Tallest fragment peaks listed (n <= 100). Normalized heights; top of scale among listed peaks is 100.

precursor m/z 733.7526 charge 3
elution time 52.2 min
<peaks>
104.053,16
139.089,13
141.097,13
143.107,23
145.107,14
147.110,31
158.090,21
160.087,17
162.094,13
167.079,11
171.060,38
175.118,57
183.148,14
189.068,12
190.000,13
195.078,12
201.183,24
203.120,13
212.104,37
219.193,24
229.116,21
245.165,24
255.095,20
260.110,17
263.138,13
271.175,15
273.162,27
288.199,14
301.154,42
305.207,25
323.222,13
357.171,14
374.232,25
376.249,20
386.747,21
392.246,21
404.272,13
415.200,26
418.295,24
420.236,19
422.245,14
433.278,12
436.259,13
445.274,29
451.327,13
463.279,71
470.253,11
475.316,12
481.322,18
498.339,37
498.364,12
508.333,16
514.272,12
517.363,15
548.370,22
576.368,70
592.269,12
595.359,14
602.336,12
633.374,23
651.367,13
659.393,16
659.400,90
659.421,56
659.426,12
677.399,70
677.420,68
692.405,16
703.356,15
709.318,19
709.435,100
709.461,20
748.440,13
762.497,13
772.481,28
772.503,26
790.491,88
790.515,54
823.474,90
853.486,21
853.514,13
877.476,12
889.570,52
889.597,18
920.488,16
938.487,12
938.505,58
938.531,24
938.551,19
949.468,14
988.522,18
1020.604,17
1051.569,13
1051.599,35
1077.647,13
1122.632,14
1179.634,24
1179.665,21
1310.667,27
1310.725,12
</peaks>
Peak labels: 175.12 is y1 +R | 288.20 is y2 +L | 498.34 is y4 +PI | 709.44 is y6 +PN | 823.47 is y7 +N | 938.51 is y8 +D | 1051.60 is y9 +L | 1122.63 is y10 +A | 1179.63 is y11 +G | 1310.67 is y12 +M | 392.25 is b1 +[+304.2054]-S | 463.28 is b2 +A | 576.37 is b3 +L | 677.42 is b4 +T | 790.49 is b5 +L | 889.57 is b6 +V | 1020.60 is b7 +M | 1077.65 is b8 +G | 158.09 is y1-NH3 | 271.18 is y2-NH3 | 481.32 is y4-NH3 | 595.36 is y5-NH3 | 692.41 is y6-NH3 | 920.49 is y8-H2O | 445.27 is b2-H2O | 659.40 is b4-H2O | 772.48 is b5-H2O | 548.37 is a3 | 762.50 is a5 | 189.07 is internal-MG | 212.10 is internal-NP | 229.12 is internal-LD | 104.05 is imm(M)
Proposed sequence: [+304.2054]-SALTLVMGALDNPNPILR - very high
Explained intensity: 48%
Source protein: HEAT repeat-containing protein 5B (Heatr5b, Q8C547)
Taxon: Mus musculus
Precursor neutral mass: 2198.236 Da

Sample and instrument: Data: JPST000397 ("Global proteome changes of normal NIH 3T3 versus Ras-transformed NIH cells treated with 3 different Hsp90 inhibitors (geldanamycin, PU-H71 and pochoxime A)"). Material from Mus musculus was analysed. Proteolysis: trypsin. Acquisition was done on TripleTOF 5600.